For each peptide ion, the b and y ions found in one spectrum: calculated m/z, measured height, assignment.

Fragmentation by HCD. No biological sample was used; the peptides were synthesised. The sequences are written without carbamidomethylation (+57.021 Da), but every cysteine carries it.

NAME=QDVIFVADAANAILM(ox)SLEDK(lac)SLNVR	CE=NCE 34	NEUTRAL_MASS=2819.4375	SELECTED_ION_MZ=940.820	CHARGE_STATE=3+
#质荷比 | 相对强度 | 归属
175.119 | 463 | y1
244.093 | 999 | b2
343.161 | 696 | b3
452.248 | 120 | y7^2
746.887 | 160 | y12^2
1379.683 | 340 | y11
1492.768 | 364 | y12
1605.852 | 258 | y13
END

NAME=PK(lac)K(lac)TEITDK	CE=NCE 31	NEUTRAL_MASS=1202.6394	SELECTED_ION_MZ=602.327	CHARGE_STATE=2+
#质荷比 | 相对强度 | 归属
147.113 | 974 | y1
262.140 | 788 | y2
298.176 | 837 | b2
300.174 | 34 | b4^2
363.187 | 859 | y3
364.695 | 61 | b5^2
421.237 | 30 | b6^2
453.743 | 29 | y7^2
471.761 | 97 | b7^2
476.271 | 350 | y4
498.292 | 644 | b3
529.274 | 16 | b8^2
553.801 | 378 | y8^2
599.340 | 225 | b4
605.314 | 163 | y5
706.362 | 494 | y6
728.383 | 584 | b5
841.467 | 258 | b6
906.478 | 999 | y7
942.514 | 75 | b7
1057.541 | 113 | b8
1106.594 | 501 | y8
END

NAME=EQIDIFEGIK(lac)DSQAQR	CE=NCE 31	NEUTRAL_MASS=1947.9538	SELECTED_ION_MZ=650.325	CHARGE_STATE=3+
#质荷比 | 相对强度 | 归属
175.119 | 503 | y1
258.108 | 226 | b2
295.156 | 4 | y5^2
303.178 | 181 | y2
371.193 | 53 | b3
374.215 | 300 | y3
452.728 | 199 | y7^2
486.219 | 259 | b4
502.273 | 117 | y4
509.270 | 29 | y8^2
537.781 | 54 | y9^2
589.305 | 479 | y5
599.304 | 190 | b5
602.302 | 8 | y10^2
675.836 | 21 | y11^2
704.332 | 999 | y6
732.378 | 9 | y12^2
746.372 | 29 | b6
788.380 | 10 | b13^2
904.448 | 770 | y7
932.436 | 119 | b8
1017.532 | 34 | y8
1045.520 | 37 | b9
1074.554 | 181 | y9
1203.596 | 35 | y10
1350.665 | 27 | y11
END

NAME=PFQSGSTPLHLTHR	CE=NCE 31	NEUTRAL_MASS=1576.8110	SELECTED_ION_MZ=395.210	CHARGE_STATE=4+
#质荷比 | 相对强度 | 归属
175.119 | 999 | y1
207.116 | 28 | y3^2
245.128 | 161 | b2
263.658 | 16 | y4^2
291.840 | 109 | y7^3
312.178 | 68 | y2
332.188 | 236 | y5^2
373.187 | 151 | b3
388.730 | 182 | y6^2
413.226 | 162 | y3
437.256 | 431 | y7^2
487.780 | 106 | y8^2
517.241 | 16 | b5
526.310 | 178 | y4
531.296 | 59 | y9^2
559.807 | 34 | y10^2
604.273 | 17 | b6
663.369 | 91 | y5
705.320 | 5 | b7
776.453 | 19 | y6
873.505 | 13 | y7
END

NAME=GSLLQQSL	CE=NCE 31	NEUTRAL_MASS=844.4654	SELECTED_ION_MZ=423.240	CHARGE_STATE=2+
#质荷比 | 相对强度 | 归属
132.102 | 999 | y1
145.061 | 218 | b2
219.134 | 720 | y2
258.145 | 813 | b3
347.193 | 212 | y3
371.229 | 217 | b4
475.251 | 82 | y4
499.287 | 140 | b5
588.335 | 56 | y5
627.346 | 105 | b6
701.419 | 18 | y6
714.378 | 81 | b7
END

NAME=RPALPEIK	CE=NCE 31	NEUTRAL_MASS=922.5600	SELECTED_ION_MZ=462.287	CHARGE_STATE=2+
#质荷比 | 相对强度 | 归属
147.113 | 642 | y1
254.161 | 14 | b2
260.197 | 416 | y2
268.171 | 71 | b5^2
300.192 | 6 | y5^2
325.198 | 42 | b3
389.235 | 24 | b7^2
389.239 | 24 | y3
438.282 | 151 | b4
486.292 | 83 | y4
535.335 | 21 | b5
664.378 | 999 | b6
767.466 | 36 | y7
777.462 | 187 | b7
END

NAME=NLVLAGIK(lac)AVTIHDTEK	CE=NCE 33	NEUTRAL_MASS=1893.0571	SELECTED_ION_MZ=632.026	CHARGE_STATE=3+
#质荷比 | 相对强度 | 归属
147.113 | 241 | y1
228.134 | 999 | b2
327.203 | 592 | b3
377.203 | 110 | y3
440.287 | 36 | b4
492.230 | 171 | y4
607.325 | 261 | y10^2
629.289 | 419 | y5
692.378 | 241 | y12^2
727.896 | 269 | y13^2
742.373 | 139 | y6
784.438 | 172 | y14^2
833.972 | 81 | y15^2
843.421 | 579 | y7
942.489 | 449 | y8
1013.526 | 780 | y9
1213.642 | 600 | y10
1326.726 | 39 | y11
1383.748 | 133 | y12
1454.785 | 93 | y13
END

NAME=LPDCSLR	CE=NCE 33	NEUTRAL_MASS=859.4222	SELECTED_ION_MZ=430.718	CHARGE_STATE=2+
#质荷比 | 相对强度 | 归属
175.119 | 438 | y1
211.144 | 36 | b2
268.136 | 7 | y4^2
288.203 | 49 | y2
326.171 | 25 | b3
374.176 | 709 | y6^2
375.235 | 113 | y3
535.266 | 592 | y4
573.234 | 9 | b5
650.293 | 999 | y5
747.345 | 588 | y6
END

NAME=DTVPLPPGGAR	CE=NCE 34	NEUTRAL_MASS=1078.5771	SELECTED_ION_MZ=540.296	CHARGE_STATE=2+
#质荷比 | 相对强度 | 归属
175.119 | 107 | y1
217.082 | 123 | b2
229.130 | 50 | y5^2
277.656 | 731 | y6^2
303.178 | 6 | y3
316.150 | 17 | b3
334.198 | 4 | y7^2
360.199 | 17 | y4
382.724 | 48 | y8^2
413.203 | 15 | b4
432.259 | 8 | y9^2
457.252 | 109 | y5
554.305 | 608 | y6
667.389 | 59 | y7
764.441 | 999 | y8
863.510 | 12 | y9
END